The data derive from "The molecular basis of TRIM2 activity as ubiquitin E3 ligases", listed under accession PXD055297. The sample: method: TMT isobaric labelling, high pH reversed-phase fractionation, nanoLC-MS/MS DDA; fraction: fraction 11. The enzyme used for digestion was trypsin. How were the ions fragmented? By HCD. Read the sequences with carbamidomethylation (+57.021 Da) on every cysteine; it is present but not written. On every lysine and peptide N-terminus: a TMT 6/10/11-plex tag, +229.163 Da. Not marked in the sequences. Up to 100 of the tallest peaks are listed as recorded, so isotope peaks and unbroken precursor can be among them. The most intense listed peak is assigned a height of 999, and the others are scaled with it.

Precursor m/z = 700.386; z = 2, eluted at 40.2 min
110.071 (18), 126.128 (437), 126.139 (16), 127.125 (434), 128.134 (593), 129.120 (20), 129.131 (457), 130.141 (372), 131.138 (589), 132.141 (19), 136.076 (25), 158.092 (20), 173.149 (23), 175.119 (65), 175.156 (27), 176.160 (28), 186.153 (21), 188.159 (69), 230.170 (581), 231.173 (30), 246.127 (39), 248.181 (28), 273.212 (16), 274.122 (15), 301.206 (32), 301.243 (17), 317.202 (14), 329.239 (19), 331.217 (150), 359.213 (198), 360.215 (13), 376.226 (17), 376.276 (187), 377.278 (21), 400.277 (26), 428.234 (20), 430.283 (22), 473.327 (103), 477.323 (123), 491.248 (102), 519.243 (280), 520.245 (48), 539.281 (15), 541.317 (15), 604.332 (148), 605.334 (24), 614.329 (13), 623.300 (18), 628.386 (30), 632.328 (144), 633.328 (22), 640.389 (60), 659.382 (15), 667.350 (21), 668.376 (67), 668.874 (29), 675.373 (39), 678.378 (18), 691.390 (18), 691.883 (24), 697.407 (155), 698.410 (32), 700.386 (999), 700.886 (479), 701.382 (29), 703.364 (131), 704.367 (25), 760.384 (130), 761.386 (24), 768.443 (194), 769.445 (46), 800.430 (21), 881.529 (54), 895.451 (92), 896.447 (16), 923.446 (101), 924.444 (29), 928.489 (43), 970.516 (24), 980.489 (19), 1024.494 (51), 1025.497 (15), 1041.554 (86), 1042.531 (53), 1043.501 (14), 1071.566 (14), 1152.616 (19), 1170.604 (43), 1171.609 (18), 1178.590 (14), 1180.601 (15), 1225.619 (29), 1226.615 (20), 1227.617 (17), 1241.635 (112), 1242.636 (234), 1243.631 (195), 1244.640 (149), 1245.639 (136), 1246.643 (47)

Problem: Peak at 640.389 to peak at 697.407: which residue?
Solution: The distance between the peaks is 57.018, which fits the residue mass of glycine (G), 57.021.

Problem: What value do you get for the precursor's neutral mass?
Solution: 1398.757 Da, where the mass equals 2 times (m/z − 1.00728).

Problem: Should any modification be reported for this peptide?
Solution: No, there is none to report.

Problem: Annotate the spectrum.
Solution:
m/z 376.276: y1
m/z 477.323: y2
m/z 640.389: y3
m/z 697.407: y4
m/z 768.443: y5
m/z 881.529: y6
m/z 1041.554: y7
m/z 359.213: b1
m/z 519.243: b2
m/z 632.328: b3
m/z 703.364: b4
m/z 760.384: b5
m/z 923.446: b6
m/z 1024.494: b7
m/z 331.217: a1
m/z 491.248: a2
m/z 604.332: a3
m/z 675.373: a4
m/z 895.451: a6
m/z 700.386: precursor²⁺
m/z 246.127: internal CI-CO
m/z 274.122: internal CI
m/z 136.076: imm. Y
m/z 230.170: whole tag
m/z 126.128: reporter
m/z 127.125: reporter
m/z 128.134: reporter
m/z 129.131: reporter
m/z 130.141: reporter
m/z 131.138: reporter
m/z 132.141: reporter isotope
m/z 231.173: whole tag isotope
m/z 360.215: b1 isotope
m/z 377.278: y1 isotope
m/z 520.245: b2 isotope
m/z 605.334: a3 isotope
m/z 633.328: b3 isotope
m/z 698.410: y4 isotope
m/z 700.886: precursor²⁺ isotope
m/z 701.382: precursor²⁺ 2nd isotope
m/z 704.367: b4 isotope
m/z 761.386: b5 isotope
m/z 769.445: y5 isotope
m/z 896.447: a6 isotope
m/z 924.444: b6 isotope
m/z 1025.497: b7 isotope

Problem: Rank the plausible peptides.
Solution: ECIAGYTK [high, 99%]

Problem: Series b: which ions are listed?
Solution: b1, b2, b3, b4, b5, b6 and b7.